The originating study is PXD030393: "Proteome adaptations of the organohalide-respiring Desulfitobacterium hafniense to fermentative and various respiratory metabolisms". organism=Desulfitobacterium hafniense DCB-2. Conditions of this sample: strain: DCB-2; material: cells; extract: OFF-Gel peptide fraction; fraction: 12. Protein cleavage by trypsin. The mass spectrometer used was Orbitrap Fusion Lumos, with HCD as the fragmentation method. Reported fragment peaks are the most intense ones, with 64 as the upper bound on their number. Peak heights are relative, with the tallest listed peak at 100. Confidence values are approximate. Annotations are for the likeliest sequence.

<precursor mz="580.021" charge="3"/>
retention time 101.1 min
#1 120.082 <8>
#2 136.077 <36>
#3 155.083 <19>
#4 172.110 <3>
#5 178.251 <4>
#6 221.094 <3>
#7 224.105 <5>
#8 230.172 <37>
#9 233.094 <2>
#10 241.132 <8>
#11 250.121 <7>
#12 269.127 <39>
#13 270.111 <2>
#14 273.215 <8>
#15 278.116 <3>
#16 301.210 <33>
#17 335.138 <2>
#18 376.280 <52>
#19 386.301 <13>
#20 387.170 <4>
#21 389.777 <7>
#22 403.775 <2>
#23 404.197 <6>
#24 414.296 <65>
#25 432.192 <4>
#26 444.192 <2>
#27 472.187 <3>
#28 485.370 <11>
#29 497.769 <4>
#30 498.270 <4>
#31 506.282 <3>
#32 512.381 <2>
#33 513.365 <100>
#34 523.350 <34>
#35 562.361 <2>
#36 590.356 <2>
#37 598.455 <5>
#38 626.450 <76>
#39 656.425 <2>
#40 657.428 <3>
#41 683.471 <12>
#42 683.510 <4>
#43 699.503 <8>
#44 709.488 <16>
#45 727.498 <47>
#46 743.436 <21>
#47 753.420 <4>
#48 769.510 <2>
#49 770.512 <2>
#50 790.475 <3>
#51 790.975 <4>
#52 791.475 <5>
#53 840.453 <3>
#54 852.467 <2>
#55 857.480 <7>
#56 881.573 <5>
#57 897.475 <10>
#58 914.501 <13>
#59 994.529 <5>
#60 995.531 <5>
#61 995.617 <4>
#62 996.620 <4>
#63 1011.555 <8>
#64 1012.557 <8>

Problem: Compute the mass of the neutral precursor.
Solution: 1737.041 Da. Working: subtract the proton mass 1.00728 from the m/z, then multiply by 3.

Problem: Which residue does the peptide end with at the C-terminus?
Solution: That is lysine (K).

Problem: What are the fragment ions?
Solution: y1 +K(tmt) = 376.280 | y2 +F = 523.350 | y4 +YG = 743.436 | y5 +N = 857.480 | y6 +G = 914.501 | y7 +P = 1011.555 | y7^2 = 506.282 | b1 +(tmt)-A = 301.210 | b2 +I = 414.296 | b3 +V = 513.365 | b4 +L = 626.450 | b5 +T = 727.498 | b7 +PG = 881.573 | b8 +N = 995.617 | y3-H2O = 562.361 | y5-NH3 = 840.453 | y6-NH3 = 897.475 | y7-NH3 = 994.529 | y7-NH3^2 = 497.769 | b5-H2O = 709.488 | a1 = 273.215 | a2 = 386.301 | a3 = 485.370 | a4 = 598.455 | a5 = 699.503 | internal PG = 155.083 | internal YG = 221.094 | internal NY-CO = 250.121 | internal PGN = 269.127 | internal NY = 278.116 | internal GNY = 335.138 | internal PGNY = 432.192 | F immonium = 120.082 | Y immonium = 136.077 | cleaved tag = 230.172 | y7-NH3^2+i = 498.270 | y7-NH3+i = 995.531 | b8+i = 996.620 | y7+i = 1012.557

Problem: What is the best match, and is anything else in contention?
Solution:
- (tmt)-AIVLTPGNYGFK(tmt)	confident, 99%

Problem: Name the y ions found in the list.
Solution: y1, y2, y4, y5, y6 and y7.